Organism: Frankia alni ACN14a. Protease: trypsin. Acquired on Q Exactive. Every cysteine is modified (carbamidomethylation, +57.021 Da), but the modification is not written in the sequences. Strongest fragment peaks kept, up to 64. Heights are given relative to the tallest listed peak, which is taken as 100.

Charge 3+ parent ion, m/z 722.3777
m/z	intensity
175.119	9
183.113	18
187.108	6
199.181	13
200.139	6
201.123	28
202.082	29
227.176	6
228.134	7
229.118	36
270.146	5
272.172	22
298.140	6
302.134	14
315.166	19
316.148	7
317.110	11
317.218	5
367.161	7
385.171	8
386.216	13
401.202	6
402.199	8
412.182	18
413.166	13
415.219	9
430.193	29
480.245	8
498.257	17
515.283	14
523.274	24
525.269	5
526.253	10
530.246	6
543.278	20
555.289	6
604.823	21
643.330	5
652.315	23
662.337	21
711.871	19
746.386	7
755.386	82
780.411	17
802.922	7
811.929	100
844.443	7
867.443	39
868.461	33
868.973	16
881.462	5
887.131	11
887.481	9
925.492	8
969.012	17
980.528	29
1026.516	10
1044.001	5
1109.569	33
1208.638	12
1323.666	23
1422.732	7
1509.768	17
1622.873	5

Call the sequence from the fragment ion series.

In neutral form, the 3+ precursor at m/z 722.3777 has a mass of 2164.111 Da.

y ions, from the C-terminus, starting at water plus a proton (19.018):
y1 175.119: +156.101 = R
y2 272.172: +97.053 = P
y3 386.216: +114.044 = N
y4 523.274: +137.058 = H
y5 652.315: +129.041 = E
y6 780.411: +128.096 = K
y7 867.443: +87.032 = S
y8 980.528: +113.085 = L/I
y9 1109.569: +129.041 = E
y10 1208.638: +99.069 = V
y11 1323.666: +115.028 = D
y12 1422.732: +99.066 = V
y13 1509.768: +87.036 = S
Last y -> MH+ (whole peptide): 655.35 = an open gap

From the N-terminus, the b series, with one proton (1.007) as its origin:
b2 229.118: +228.111 = a gap that fits D + L/I, or E + V, or M + P (order open)
b3 316.148: +87.030 = S
b4 430.193: +114.045 = N
b5 543.278: +113.085 = L/I

b 543.278 plus y 1509.768 differs from the neutral mass plus two protons by 113.08 = L/I

So far the sequence reads (228.111 Da)SNLLSVDVELSKEHNPR, with masses in place of the unread parts. Read L as L or I.

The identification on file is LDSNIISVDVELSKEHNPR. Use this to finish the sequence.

228.111 Da is LD, whose residues add up to 228.111.
The peptide's calculated mass is 2164.112 Da.

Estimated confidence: 0.99
Matched peaks:
* 175.119 = y1+
* 187.108 = SV internal
* 199.181 = II-CO internal
* 200.139 = NI-CO internal
* 201.123 = a2+
* 202.082 = SN internal
* 227.176 = II internal
* 228.134 = NI internal
* 229.118 = b2+
* 272.172 = y2+
* 298.140 = b3-H2O+
* 302.134 = SVD internal
* 315.166 = SNI internal
* 316.148 = b3+
* 317.110 = DSN internal
* 386.216 = y3+
* 401.202 = SVDV internal
* 402.199 = a4+
* 412.182 = b4-H2O+
* 413.166 = b4-NH3+
* 415.219 = ISVD internal
* 430.193 = b4+
* 515.283 = a5+
* 523.274 = y4+
* 525.269 = b5-H2O+
* 526.253 = b5-NH3+
* 543.278 = b5+
* 555.289 = y9++
* 604.823 = y10++
* 652.315 = y5+
* 662.337 = y11++
* 711.871 = y12++
* 746.386 = y13-H2O++
* 755.386 = y13++
* 780.411 = y6+
* 802.922 = y14-H2O++
* 811.929 = y14++
* 867.443 = y7+
* 881.462 = b16-H2O++
* 925.492 = y16++
* 969.012 = y17++
* 980.528 = y8+
* 1026.516 = y18++
* 1109.569 = y9+
* 1208.638 = y10+
* 1323.666 = y11+
* 1422.732 = y12+
* 1509.768 = y13+